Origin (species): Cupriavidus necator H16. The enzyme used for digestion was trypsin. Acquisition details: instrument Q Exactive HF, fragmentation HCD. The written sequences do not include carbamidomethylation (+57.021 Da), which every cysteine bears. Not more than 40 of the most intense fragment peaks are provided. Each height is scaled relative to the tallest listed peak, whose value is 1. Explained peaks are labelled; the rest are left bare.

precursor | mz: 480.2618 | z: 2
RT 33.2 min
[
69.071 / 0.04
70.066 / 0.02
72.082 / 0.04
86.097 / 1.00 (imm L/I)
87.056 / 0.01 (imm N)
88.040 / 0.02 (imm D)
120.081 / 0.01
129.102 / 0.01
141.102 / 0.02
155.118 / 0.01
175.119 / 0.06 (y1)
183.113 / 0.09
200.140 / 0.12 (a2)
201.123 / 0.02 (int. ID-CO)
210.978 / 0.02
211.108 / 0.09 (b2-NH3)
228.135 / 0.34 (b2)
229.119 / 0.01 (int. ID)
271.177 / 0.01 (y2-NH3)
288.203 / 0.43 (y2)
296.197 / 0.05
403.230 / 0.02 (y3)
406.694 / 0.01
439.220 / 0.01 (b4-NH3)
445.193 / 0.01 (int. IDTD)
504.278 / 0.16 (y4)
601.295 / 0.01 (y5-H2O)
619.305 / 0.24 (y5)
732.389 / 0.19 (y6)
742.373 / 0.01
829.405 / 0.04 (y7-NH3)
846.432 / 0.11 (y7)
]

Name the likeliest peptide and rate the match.
  INIDTDIR 0.99